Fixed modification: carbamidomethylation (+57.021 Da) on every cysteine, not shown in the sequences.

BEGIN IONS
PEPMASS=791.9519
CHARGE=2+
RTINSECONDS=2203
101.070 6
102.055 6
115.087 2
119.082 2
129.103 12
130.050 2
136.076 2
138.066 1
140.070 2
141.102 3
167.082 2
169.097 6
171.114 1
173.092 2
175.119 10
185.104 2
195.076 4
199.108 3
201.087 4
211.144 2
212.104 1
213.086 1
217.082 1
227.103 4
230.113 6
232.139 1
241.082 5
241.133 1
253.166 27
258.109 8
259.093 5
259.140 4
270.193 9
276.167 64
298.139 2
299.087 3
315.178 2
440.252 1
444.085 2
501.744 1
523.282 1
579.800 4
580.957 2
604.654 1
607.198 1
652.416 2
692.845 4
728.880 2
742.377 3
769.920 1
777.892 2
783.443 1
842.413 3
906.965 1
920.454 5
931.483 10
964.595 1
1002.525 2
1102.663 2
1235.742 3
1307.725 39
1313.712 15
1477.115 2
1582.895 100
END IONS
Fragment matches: 175.119 -> y1 +R, 276.167 -> y2 +T, 931.483 -> y9, 1002.525 -> y10 +A, 1313.712 -> y13 +PTL, 270.193 -> b2 +IR, 652.416 -> b6, 1307.725 -> b13, 259.140 -> y2-17, 253.166 -> b2-17, 783.443 -> p-17^2+, 1582.895 -> p, 141.102 -> AP-28 internal, 169.097 -> AP internal, 171.114 -> PT-28 internal, 199.108 -> PT internal, 217.082 -> TD internal, 440.252 -> PGSVV internal
Hits:
- IRPTLAPGSVVTDTR: 90%
Modified residues: none
Molecular formula: C68H119N21O22
Calculated monoisotopic mass: 1581.8839 Da
Error: +3.4 ppm
Bond coverage: 5 of 14
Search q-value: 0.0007
Observed mass: 1581.889 Da
Residues the ladder does not order: I1-R2, P3-L5, P7-D13

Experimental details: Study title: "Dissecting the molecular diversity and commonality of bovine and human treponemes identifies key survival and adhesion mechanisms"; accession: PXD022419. Recorded for this sample: material: cell pellet. Enzymatic digestion was performed using trypsin. Spectra from Q Exactive.